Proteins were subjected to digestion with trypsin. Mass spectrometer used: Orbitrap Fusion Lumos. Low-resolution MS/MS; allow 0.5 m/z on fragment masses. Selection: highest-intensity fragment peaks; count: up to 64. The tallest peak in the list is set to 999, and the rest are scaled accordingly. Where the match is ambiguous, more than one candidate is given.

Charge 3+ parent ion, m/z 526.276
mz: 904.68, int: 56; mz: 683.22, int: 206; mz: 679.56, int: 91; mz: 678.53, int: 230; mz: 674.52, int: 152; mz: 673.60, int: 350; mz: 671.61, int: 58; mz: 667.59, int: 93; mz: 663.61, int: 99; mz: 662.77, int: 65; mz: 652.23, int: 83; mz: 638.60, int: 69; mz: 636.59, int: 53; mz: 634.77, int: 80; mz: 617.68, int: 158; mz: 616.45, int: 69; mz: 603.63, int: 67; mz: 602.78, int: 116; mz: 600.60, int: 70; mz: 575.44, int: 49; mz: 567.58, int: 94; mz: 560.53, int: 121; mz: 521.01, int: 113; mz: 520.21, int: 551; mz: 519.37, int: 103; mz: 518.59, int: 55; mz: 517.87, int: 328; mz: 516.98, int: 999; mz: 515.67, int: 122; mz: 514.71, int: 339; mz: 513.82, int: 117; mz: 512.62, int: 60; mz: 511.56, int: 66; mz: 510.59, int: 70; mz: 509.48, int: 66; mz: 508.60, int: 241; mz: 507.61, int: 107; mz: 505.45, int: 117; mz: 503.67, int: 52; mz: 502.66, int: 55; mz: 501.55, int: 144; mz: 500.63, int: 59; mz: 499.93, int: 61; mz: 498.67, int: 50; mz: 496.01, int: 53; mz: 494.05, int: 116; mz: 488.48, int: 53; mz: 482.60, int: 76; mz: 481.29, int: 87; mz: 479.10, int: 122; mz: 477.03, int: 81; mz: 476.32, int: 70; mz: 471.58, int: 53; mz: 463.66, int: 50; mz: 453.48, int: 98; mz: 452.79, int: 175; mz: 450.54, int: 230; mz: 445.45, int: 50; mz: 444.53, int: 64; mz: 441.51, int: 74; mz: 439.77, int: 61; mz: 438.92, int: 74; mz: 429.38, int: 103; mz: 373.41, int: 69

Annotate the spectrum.
373.41 y3; 444.53 y4; 450.54 y9^2; 452.79 b8^2; 481.29 b9^2; 501.55 y5; 502.66 y5 iso1; 514.71 y10^2; 567.58 b11^2; 616.45 y6; 673.60 y7; 674.52 y7 iso1; 678.53 b6; 679.56 b6 iso1; 683.22 y13^2; 904.68 b8

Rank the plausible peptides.
IVAHEQPEGDGAVVR
Probability: 99%
Other possibilities: nothing close

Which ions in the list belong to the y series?
y3, y4, y5, y6, y7, y9, y10 and y13.

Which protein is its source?
Pirin-like protein (SELMODRAFT_446995, D8SVX9), residues 13 to 27 (shared; other genes: 1).

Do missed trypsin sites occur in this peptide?
No site was missed.

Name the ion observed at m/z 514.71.
Ion y10^2 is the peak at m/z 514.71: the last 10 residues (QPEGDGAVVR), charge 2+.